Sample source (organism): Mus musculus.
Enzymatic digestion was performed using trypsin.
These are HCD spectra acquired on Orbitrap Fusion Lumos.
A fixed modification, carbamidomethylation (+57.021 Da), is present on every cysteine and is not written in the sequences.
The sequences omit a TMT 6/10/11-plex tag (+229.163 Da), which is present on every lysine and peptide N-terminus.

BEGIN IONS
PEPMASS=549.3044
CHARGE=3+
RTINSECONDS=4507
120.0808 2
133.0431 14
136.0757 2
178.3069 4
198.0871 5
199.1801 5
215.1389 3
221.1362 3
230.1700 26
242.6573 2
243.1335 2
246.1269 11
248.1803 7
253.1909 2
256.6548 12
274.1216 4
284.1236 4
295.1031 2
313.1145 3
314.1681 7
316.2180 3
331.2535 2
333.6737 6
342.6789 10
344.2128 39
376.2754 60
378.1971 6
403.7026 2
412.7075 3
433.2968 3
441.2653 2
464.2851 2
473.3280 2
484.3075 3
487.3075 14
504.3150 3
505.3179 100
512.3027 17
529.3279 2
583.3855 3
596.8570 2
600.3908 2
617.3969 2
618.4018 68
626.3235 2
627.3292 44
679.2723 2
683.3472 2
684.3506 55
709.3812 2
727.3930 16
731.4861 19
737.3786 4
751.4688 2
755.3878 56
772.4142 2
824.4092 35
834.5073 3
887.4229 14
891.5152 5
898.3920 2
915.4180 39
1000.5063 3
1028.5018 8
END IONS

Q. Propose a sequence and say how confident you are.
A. NPADGACLLEK, 0.99

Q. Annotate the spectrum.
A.
m/z 376.2754: y1
m/z 505.3179: y2
m/z 618.4018: y3
m/z 731.4861: y4
m/z 891.5152: y5
m/z 344.2128: b1
m/z 441.2653: b2
m/z 512.3027: b3
m/z 627.3292: b4
m/z 684.3506: b5
m/z 755.3878: b6
m/z 915.4180: b7
m/z 1028.5018: b8
m/z 487.3075: y2-H2O
m/z 600.3908: y3-H2O
m/z 737.3786: b6-H2O
m/z 898.3920: b7-NH3
m/z 316.2180: a1
m/z 484.3075: a3
m/z 727.3930: a6
m/z 887.4229: a7
m/z 1000.5063: a8
m/z 215.1389: int. LE-CO
m/z 243.1335: int. LE
m/z 246.1269: int. CL-CO
m/z 274.1216: int. CL
m/z 284.1236: int. PAD
m/z 133.0431: Imm-C(cam)
m/z 230.1700: cleaved tag

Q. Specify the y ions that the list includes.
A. y1, y2, y3, y4 and y5.

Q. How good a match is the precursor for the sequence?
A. The error is +0.2 ppm relative to the theoretical m/z of 549.3043.

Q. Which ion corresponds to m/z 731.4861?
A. m/z 731.4861: y4, the last 4 residues (LLEK), charge 1+.